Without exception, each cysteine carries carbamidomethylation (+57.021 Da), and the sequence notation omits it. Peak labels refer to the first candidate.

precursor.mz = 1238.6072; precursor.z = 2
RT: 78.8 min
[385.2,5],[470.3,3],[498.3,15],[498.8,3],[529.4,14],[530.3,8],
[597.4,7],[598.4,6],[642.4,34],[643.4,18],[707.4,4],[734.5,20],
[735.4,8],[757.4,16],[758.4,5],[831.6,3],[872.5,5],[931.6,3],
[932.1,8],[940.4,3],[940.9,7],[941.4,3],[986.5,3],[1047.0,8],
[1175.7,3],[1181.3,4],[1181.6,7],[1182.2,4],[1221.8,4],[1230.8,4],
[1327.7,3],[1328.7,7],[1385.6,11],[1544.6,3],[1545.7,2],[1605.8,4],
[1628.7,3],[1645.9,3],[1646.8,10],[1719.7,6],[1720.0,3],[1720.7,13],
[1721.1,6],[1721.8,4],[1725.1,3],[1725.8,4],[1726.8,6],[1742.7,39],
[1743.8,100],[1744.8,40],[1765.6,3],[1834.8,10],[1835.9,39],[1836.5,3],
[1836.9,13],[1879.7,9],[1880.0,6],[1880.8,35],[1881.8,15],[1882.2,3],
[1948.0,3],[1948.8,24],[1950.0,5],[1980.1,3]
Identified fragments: [(385.2, "b4"), (470.3, "a5"), (498.3, "b5"), (529.4, "y5"), (597.4, "b6"), (642.4, "y6"), (643.4, "y6 13C"), (734.5, "b7"), (735.4, "b7 13C"), (757.4, "y7"), (758.4, "y7 13C"), (831.6, "b8"), (872.5, "y8"), (940.4, "y17²⁺"), (1181.3, "y22²⁺"), (1327.7, "y12"), (1544.6, "y14"), (1545.7, "y14 13C"), (1628.7, "y15-NH3"), (1645.9, "y15"), (1719.7, "b16"), (1725.8, "y16-NH3"), (1742.7, "y16"), (1834.8, "b17"), (1879.7, "y17"), (1948.0, "b18")]
Likeliest peptide: DAVVLVHPTCGPTQEDDIPGTVR
Confidence: high
Modifications: only the fixed ones
Monoisotopic mass: 2475.2064 Da
Precursor error: -2.6 ppm
Matched intensity: 37%
Bond coverage: 12 of 22
Protein's organism: Prymnesium parvum
Observed mass: 2475.200 Da

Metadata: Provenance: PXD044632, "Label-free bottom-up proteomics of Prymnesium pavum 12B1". Source organism: Prymnesium parvum. Recorded for this sample: strain: 12B1; material: lyophilized cell pellet; extract: tryptic peptides (urea/SDS lysate). Proteins were subjected to digestion with trypsin. Run on Orbitrap Fusion, fragmented with CID. Fragment masses are of low resolution, good to about 0.5 m/z.